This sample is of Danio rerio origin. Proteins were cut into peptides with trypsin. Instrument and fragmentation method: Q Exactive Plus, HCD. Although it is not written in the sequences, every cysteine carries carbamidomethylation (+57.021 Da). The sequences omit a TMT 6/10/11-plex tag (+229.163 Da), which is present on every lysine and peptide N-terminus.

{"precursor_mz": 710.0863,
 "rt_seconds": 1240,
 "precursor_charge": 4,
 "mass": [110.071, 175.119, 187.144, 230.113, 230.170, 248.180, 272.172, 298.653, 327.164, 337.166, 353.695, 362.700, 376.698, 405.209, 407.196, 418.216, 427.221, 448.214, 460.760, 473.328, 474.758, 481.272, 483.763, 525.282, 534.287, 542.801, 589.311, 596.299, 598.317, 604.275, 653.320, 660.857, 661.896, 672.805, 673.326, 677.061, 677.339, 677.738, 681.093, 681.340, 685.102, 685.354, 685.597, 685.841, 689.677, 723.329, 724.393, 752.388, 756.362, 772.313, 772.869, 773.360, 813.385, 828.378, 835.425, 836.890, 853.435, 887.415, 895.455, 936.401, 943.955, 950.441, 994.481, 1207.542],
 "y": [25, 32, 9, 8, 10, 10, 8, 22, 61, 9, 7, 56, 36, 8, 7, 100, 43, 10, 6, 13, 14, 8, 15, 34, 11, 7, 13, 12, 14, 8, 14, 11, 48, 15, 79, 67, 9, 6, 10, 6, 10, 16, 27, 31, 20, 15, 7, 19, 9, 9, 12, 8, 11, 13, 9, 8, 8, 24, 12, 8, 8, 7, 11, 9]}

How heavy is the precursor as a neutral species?
By the relation M = (m/z − 1.00728) × 4, M is 2836.316 Da.

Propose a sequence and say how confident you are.
NHDGVTLTQVTHGAEHGT[Phospho]PQTGDR (near certain)

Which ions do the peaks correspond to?
- 110.071: H immonium
- 175.119: y1
- 230.113: internal TQ
- 230.170: cleaved tag
- 298.653: b3²⁺
- 327.164: b4²⁺
- 337.166: y6²⁺
- 376.698: b5²⁺
- 407.196: y8-H3PO4²⁺
- 418.216: b6-H2O²⁺
- 427.221: b6²⁺
- 448.214: y4
- 474.758: b7-H2O²⁺
- 481.272: b2
- 483.763: b7²⁺
- 525.282: b8-H2O²⁺
- 534.287: b8²⁺
- 589.311: b9-H2O²⁺
- 596.299: b3
- 598.317: b9²⁺
- 604.275: y12-H3PO4²⁺
- 653.320: b4
- 672.805: y13-H3PO4²⁺
- 673.326: y6
- 723.329: y14-H3PO4²⁺
- 724.393: a5
- 752.388: b5
- 756.362: y7-H3PO4
- 772.313: y14²⁺
- 772.869: y15-H3PO4²⁺
- 813.385: y8-H3PO4
- 835.425: b6-H2O
- 836.890: y16-H3PO4²⁺
- 853.435: b6
- 887.415: y17-H3PO4²⁺
- 895.455: b15²⁺
- 936.401: y17²⁺
- 943.955: y18-H3PO4²⁺
- 950.441: y9-H3PO4
- 994.481: y19-H3PO4²⁺
- 1207.542: y12-H3PO4

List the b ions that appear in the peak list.
b2, b3, b4, b5, b6, b7, b8, b9 and b15.

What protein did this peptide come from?
Protein kinase C and casein kinase substrate in neurons protein 1 (pacsin1b, Q4V920), residues 321 to 344.